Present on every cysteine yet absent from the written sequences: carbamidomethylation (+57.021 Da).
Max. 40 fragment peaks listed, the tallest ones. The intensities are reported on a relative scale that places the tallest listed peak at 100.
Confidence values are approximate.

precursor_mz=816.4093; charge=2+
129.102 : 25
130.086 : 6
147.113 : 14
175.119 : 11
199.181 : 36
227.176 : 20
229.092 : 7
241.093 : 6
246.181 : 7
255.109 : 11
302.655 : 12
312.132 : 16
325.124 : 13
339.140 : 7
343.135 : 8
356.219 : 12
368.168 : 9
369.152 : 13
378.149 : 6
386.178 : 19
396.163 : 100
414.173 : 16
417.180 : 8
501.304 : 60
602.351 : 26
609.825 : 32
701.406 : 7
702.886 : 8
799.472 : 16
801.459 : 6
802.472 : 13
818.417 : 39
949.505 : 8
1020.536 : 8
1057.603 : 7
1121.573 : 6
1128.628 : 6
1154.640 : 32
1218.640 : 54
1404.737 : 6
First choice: GGGGGGAPTAM[Oxidation]TVTPGTVK
Certainty: firm
Also possible: -
Theoretical neutral mass: 1630.7985 Da; Cleavages seen: 11 of 18; Protein: Peptide deformylase (LOC100829595, I1HNK3); Location: 56-74; Precursor neutral mass: 1630.804 Da; Residues the ladder does not order: T12-V13, P15-T17
Fragment assignments: y1-H2O at 129.102; y1-NH3 at 130.086; y1 at 147.113; b4 at 229.092; y2 at 246.181; b6-H2O at 325.124; b6 at 343.135; a7 at 386.178; b7-H2O at 396.163; b7 at 414.173; int PTAM[Oxidation] at 417.180; y5 at 501.304; y6 at 602.351; y12²⁺ at 609.825; y8 at 802.472; y9 at 949.505; y10 at 1020.536; y11 at 1121.573; y12-CH4SO at 1154.640; y12 at 1218.640

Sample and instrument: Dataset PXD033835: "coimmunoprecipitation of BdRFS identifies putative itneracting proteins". Sample organism: Brachypodium distachyon. Sample details: material: leaf; health: healthy; extract: co-immunoprecipitation eluate, in-gel trypsin digest. Protein digestion was performed with trypsin. The mass spectrometer used was Q Exactive HF, with HCD as the fragmentation method.